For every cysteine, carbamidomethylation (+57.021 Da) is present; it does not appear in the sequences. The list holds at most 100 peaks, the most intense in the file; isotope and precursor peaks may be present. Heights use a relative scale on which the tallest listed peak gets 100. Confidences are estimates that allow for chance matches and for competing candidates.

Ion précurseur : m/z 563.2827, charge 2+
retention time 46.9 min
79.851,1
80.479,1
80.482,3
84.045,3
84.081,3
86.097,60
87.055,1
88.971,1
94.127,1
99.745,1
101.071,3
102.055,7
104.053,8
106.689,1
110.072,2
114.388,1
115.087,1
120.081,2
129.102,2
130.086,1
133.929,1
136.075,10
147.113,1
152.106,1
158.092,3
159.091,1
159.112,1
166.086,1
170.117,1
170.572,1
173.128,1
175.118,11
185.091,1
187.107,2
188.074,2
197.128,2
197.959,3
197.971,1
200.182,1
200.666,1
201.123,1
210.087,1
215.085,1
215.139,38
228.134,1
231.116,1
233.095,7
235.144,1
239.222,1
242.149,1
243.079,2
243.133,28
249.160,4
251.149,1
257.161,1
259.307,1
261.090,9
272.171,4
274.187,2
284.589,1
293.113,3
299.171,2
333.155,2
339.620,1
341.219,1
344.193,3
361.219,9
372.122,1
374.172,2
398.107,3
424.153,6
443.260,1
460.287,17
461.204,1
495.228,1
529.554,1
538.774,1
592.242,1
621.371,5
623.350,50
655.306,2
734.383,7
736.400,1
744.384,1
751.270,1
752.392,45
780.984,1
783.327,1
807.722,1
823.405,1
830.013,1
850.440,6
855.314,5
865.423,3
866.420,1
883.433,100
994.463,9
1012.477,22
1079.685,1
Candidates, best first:
* LEMEYVSVR, almost certain
Modified residues: none | Monoisotopic mass: 1124.5536 Da | Mass error: -2.4 ppm | Explained intensity: 84% | Bonds covered: 8 of 8 | Protein match: Putative copii-coated vesicle membrane protein P24 (G4VE02) | Protein positions: 143-151
What each peak is: E-H2O immonium = 84.05, L/I immonium = 86.10, E immonium = 102.06, M immonium = 104.05, Y immonium = 136.08, y1-NH3 = 158.09, int. VS-CO = 159.11, y1 = 175.12, int. VS = 187.11, a2 = 215.14, int. EM-CO = 233.10, int. EM-H2O = 243.08, b2 = 243.13, y2-NH3 = 257.16, int. EM = 261.09, y2 = 274.19, int. EY = 293.11, y3-NH3 = 344.19, y3 = 361.22, b3 = 374.17, int. MEY = 424.15, y4-NH3 = 443.26, y4 = 460.29, y5 = 623.35, y6-H2O = 734.38, y6 = 752.39, y7-H2O = 865.42, y7-H2O isotope = 866.42, y7 = 883.43, y8-H2O = 994.46, y8 = 1012.48

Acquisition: Species sampled: Schistosoma mansoni. Dissected worm fragments were sonicated, denatured with RapiGest, reduced, alkylated and trypsin-digested; 700 ng of peptides per run were separated over a 90 min gradient on a Q Exactive HF in positive mode with Top16 DDA. Conditions of this sample: material: esophageal fragment of adult worm; time: adult, 45 days after mouse infection. Digestion of the proteins employed trypsin. MS instrument: Q Exactive HF.